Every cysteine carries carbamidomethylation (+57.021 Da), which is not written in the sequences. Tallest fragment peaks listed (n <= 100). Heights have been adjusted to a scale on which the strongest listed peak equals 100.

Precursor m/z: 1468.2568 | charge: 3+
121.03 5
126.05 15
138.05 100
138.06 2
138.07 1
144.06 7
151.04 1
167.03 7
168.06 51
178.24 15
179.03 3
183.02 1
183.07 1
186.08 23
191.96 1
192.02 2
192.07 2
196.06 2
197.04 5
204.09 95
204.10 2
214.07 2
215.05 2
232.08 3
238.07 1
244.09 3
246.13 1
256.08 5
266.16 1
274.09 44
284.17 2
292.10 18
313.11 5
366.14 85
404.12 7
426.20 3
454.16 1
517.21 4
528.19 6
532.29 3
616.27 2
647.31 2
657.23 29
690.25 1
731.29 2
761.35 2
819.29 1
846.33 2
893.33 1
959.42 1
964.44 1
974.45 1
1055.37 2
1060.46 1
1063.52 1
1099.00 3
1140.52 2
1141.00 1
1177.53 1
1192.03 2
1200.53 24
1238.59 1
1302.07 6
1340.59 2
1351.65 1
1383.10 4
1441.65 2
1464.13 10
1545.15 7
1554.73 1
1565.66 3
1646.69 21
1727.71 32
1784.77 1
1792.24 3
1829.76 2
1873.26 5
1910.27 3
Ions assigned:
mz,ion
284.17,y2+
532.29,y4+
647.31,y5+
761.35,y6+
974.45,y8+
1238.59,y10+
1351.65,y11+
244.09,b2+
404.12,b3+
517.21,b4+
616.27,b5+
731.29,b6+
846.33,b7+
959.42,b8+
1060.46,b9+
266.16,y2-H2O+
138.05,HexNAc fragment
144.06,HexNAc fragment
168.06,HexNAc-2H2O
186.08,HexNAc-H2O
204.09,HexNAc
274.09,NeuAc-H2O
292.10,NeuAc
366.14,HexHexNAc
528.19,Hex2HexNAc
657.23,HexHexNAcNeuAc
1099.00,Y0++
1200.53,Y1++
1302.07,Y2++
1383.10,Y3++
1464.13,Y4++
1545.15,Y5++
ID: DQCIVDDITYNVN(HexNAc4Hex5NeuAc2)DTFHK picked at isotope +1 [fairly high]
Calculated mass: 4400.7518 Da; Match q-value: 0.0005; Species: Homo sapiens; Neutral mass: 4401.749 Da (M+1 peak)

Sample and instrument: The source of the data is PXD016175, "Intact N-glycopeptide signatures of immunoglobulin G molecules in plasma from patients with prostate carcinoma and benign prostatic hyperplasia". Taxon: Homo sapiens. Sample conditions: material: blood plasma, purified IgG; clinical group: prostate carcinoma; extract: HILIC N-glycopeptide enrichment. The digesting enzyme was trypsin. Recorded with HCD fragmentation (instrument: Orbitrap Fusion Lumos).